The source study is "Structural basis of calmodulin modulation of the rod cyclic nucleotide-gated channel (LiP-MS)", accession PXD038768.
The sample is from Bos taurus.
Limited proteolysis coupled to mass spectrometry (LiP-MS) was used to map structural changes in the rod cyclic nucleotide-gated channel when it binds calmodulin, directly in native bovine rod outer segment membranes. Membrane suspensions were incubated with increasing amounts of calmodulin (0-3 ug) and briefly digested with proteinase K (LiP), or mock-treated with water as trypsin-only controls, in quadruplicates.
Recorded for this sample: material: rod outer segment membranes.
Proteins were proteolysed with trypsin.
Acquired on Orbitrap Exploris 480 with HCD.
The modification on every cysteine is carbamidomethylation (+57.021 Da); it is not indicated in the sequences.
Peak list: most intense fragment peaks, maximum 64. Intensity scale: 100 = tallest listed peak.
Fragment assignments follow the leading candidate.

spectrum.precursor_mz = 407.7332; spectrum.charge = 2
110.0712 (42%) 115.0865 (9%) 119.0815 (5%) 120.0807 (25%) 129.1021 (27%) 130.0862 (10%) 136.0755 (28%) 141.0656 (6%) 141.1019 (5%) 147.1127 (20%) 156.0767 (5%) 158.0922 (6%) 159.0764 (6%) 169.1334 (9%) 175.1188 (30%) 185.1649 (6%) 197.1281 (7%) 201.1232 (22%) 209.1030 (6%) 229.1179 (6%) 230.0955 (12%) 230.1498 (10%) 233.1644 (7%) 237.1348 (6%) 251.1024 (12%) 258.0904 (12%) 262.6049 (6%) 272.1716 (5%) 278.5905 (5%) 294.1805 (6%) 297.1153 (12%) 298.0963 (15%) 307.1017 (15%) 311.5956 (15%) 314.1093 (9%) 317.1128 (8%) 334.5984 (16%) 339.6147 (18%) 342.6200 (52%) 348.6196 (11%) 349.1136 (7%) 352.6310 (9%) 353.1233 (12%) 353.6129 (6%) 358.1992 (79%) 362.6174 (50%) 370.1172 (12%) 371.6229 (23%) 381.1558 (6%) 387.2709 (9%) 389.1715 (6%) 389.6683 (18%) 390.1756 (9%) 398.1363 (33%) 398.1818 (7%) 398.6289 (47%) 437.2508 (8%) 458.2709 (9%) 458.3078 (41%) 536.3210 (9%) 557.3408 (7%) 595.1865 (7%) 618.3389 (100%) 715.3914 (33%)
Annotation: 175.1188 is y1, 387.2709 is y3, 458.3078 is y4, 618.3389 is y5, 715.3914 is y6, 358.1992 is y6(2+), 197.1281 is b2, 158.0922 is y1-NH3, 169.1334 is a2
Suggested sequence: VPCAVLR, 98%
Modifications: only the fixed ones
Chemical formula: C35H63N11O9S
Matched intensity: 29%
From protein: Protein THEM6 (THEM6, A6H707)